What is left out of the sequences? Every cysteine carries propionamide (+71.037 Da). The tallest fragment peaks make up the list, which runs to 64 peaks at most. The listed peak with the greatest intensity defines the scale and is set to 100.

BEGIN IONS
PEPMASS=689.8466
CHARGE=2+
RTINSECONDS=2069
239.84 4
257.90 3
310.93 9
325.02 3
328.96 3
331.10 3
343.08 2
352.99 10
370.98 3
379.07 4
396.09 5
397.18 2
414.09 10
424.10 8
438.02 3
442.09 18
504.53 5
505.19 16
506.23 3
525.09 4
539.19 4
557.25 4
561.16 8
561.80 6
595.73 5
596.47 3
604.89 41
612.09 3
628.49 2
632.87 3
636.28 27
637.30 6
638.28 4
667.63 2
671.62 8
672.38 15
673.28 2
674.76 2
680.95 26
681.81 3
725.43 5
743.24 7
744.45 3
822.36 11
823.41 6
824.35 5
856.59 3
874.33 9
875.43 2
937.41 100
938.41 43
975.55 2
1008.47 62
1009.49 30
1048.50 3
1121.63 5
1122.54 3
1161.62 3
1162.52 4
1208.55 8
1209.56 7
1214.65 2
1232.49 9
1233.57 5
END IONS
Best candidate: GISLAN(deam)WMCLAK - almost certain, 99%
Mods: deamidation on N6
Formula: C61H99N15O17S2
Calculated monoisotopic mass: 1377.6785 Da
Matched intensity: 76%
Cleavages seen: 10 of 11
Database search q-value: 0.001
Protein match: Lysozyme C (LYZ, P61626)
Protein's organism: Homo sapiens
Observed mass: 1377.679 Da
Ion assignments:
331.10 → y3
414.09 → a5
424.10 → b5-H2O
442.09 → b5
505.19 → y4
506.23 → y4 M+1
539.19 → b6-H2O
557.25 → b6
604.89 → y10 2+
636.28 → y5
637.30 → y5 M+1
680.95 → parent-H2O 2+
743.24 → b7
822.36 → y6
823.41 → y6 M+1
874.33 → b8
875.43 → b8 M+1
937.41 → y7
938.41 → y7 M+1
1008.47 → y8
1009.49 → y8 M+1
1048.50 → b9
1121.63 → y9
1122.54 → y9 M+1
1161.62 → b10
1208.55 → y10
1209.56 → y10 M+1
1232.49 → b11
1233.57 → b11 M+1

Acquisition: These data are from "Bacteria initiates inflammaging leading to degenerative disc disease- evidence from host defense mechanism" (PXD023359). Sample: Homo sapiens. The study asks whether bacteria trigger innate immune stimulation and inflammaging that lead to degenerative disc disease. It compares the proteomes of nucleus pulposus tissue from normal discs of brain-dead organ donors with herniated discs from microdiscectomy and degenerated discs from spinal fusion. Sample conditions: clinical group: normal disc. The enzyme used for digestion was trypsin. Fragmentation: CID; instrument: LTQ Orbitrap Velos. Expect fragment mass errors of up to 0.5 m/z.